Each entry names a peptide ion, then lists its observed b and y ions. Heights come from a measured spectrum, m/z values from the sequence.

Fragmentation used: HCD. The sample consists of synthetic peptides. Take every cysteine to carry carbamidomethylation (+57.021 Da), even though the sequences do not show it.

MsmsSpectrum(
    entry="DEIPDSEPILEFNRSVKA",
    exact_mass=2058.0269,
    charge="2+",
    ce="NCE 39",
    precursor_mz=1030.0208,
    MZ=[218.15, 245.08, 317.22, 358.16, 404.25, 532.30, 560.35, 637.37, 674.39, 821.46, 851.44, 950.51, 1063.59, 1176.67, 1273.73, 1402.77, 1489.80],
    rel=[17, 100, 2, 4, 2, 2, 6, 4, 9, 26, 2, 27, 27, 7, 74, 4, 4],
    label=["y(2)", "b(2)", "y(3)", "b(3)", "y(4)", "y(9)^2", "y(5)", "y(11)^2", "y(6)", "y(7)", "y(15)^2", "y(8)", "y(9)", "y(10)", "y(11)", "y(12)", "y(13)"]
)

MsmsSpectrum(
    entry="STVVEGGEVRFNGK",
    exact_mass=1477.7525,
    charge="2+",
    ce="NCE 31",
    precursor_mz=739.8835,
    MZ=[147.11, 189.09, 204.13, 288.16, 318.18, 387.22, 482.25, 516.27, 546.78, 596.31, 621.35, 645.84, 696.37, 720.42, 849.46, 906.48, 963.50, 1092.54, 1191.61, 1275.63, 1290.68],
    rel=[10, 18, 11, 60, 3, 17, 5, 3, 20, 32, 4, 21, 5, 14, 4, 20, 88, 100, 52, 4, 4],
    label=["y(1)", "b(2)", "y(2)", "b(3)", "y(3)", "b(4)", "y(9)^2", "b(5)", "y(10)^2", "y(11)^2", "y(5)", "y(12)^2", "y(13)^2", "y(6)", "y(7)", "y(8)", "y(9)", "y(10)", "y(11)", "b(12)", "y(12)"]
)

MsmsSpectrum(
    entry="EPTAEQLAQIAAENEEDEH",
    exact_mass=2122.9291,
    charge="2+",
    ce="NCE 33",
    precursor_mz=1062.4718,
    MZ=[156.08, 227.10, 285.12, 328.15, 399.19, 400.15, 528.23, 529.19, 656.29, 658.23, 769.37, 772.27, 840.41, 901.32, 968.47, 972.35, 1043.39, 1081.55, 1156.48, 1284.53, 1355.57, 1468.66, 1596.71, 1725.76, 1796.79, 1897.84],
    rel=[100, 8, 41, 10, 45, 53, 22, 39, 26, 26, 20, 59, 16, 37, 11, 65, 100, 3, 46, 14, 53, 22, 3, 3, 2, 2],
    label=["y(1)", "b(2)", "y(2)", "b(3)", "b(4)", "y(3)", "b(5)", "y(4)", "b(6)", "y(5)", "b(7)", "y(6)", "b(8)", "y(7)", "b(9)", "y(8)", "y(9)", "b(10)", "y(10)", "y(11)", "y(12)", "y(13)", "y(14)", "y(15)", "y(16)", "y(17)"]
)

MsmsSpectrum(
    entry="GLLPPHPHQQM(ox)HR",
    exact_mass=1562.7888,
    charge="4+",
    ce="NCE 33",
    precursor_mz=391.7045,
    MZ=[171.11, 175.12, 312.18, 362.84, 395.19, 426.70, 427.54, 475.22, 543.75, 587.27, 592.28, 640.81, 715.33, 852.39, 949.44],
    rel=[28, 55, 9, 16, 28, 19, 64, 100, 14, 14, 77, 18, 16, 10, 46],
    label=["b(2)", "y(1)", "y(2)", "y(8)^3", "y(9)^3", "y(6)^2", "y(10)^3", "y(7)^2", "y(8)^2", "y(4)", "y(9)^2", "y(10)^2", "y(5)", "y(6)", "y(7)"]
)

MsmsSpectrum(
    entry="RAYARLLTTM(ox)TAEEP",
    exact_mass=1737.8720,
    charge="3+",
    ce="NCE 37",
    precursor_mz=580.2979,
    MZ=[116.07, 228.15, 309.68, 366.22, 422.76, 473.29, 523.81, 597.33, 618.35, 647.85, 683.37, 747.89, 812.41],
    rel=[100, 1, 2, 1, 4, 4, 14, 14, 1, 17, 12, 26, 10],
    label=["y(1)", "b(2)", "b(5)^2", "b(6)^2", "b(7)^2", "b(8)^2", "b(9)^2", "b(10)^2", "b(5)", "b(11)^2", "b(12)^2", "b(13)^2", "b(14)^2"]
)

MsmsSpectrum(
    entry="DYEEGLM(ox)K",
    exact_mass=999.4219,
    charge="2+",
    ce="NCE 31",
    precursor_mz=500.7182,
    MZ=[147.11, 279.10, 294.15, 297.15, 408.14, 443.20, 464.25, 593.30, 722.34],
    rel=[36, 32, 20, 6, 8, 7, 36, 44, 100],
    label=["y(1)", "b(2)", "y(2)", "y(5)^2", "b(3)", "y(7)^2", "y(4)", "y(5)", "y(6)"]
)

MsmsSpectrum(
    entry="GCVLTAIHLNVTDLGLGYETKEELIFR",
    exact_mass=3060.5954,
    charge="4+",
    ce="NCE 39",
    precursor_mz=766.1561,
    MZ=[175.12, 218.06, 317.13, 322.19, 339.20, 435.27, 462.24, 467.77, 518.30, 531.26, 548.36, 664.35, 677.40, 692.86, 749.40, 777.91, 806.44, 834.45, 844.46, 876.45, 934.54, 942.49, 1014.02, 1035.58, 1164.63, 1178.64, 1327.69, 1384.71, 1497.79, 1554.82],
    rel=[87, 100, 24, 28, 6, 14, 6, 5, 11, 5, 21, 11, 24, 12, 15, 9, 43, 7, 6, 4, 27, 10, 4, 32, 20, 10, 12, 41, 6, 16],
    label=["y(1)", "b(2)", "b(3)", "y(2)", "y(5)^2", "y(3)", "y(11)^3", "y(7)^2", "y(8)^2", "b(5)", "y(4)", "y(10)^2", "y(5)", "y(11)^2", "y(12)^2", "y(13)^2", "y(6)", "y(14)^2", "y(22)^3", "b(24)^3", "y(7)", "y(16)^2", "b(19)^2", "y(8)", "y(9)", "b(11)", "y(10)", "y(11)", "y(12)", "y(13)"]
)